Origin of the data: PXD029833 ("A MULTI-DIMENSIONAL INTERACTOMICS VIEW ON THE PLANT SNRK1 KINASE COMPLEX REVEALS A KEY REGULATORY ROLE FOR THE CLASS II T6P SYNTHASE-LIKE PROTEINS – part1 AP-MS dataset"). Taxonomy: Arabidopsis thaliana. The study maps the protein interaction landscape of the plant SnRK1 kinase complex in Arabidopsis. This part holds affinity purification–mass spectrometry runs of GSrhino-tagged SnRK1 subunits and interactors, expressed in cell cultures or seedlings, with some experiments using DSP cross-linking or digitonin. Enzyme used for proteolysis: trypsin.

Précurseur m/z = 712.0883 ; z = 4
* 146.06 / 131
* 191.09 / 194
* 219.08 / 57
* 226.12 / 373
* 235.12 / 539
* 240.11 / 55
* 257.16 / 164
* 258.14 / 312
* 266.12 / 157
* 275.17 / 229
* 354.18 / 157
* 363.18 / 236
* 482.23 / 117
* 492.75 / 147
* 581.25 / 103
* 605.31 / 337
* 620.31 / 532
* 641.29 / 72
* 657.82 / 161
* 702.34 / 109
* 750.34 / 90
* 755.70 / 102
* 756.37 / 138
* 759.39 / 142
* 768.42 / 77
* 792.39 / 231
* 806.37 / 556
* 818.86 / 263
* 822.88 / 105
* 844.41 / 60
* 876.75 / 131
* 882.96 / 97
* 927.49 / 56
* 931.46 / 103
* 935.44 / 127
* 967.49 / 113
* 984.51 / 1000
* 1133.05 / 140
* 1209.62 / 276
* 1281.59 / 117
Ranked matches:
- MSPHQPQQHQYHHPQPQQQIDQK (probable, 90%)
PTMs: none
Theoretical neutral mass: 2844.3263 Da
Backbone bonds with an ion: 8 of 22
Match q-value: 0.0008
Observed mass: 2844.324 Da
Peptide ends: one end was not made by the enzyme
Order taken from the database: M1-S2, P3-Q5, P6-Q7, Q8-H12, P14-Q15, P16-Q17, Q18-D21, Q22-K23
Ion assignments:
mz,ion
191.09,a2
219.08,b2
226.12,int QP
235.12,int PH
257.16,y2-H2O
258.14,y2-NH3
266.12,int HQ
275.17,y2
354.18,int QPQ
363.18,int PHQ
482.23,int QPQQ
492.75,y8++
581.25,b5
605.31,y10++
750.34,b12++
755.70,y18+++
759.39,y6
806.37,b7
818.86,b13++
967.49,y8-NH3
984.51,y8
1133.05,y18++
1209.62,y10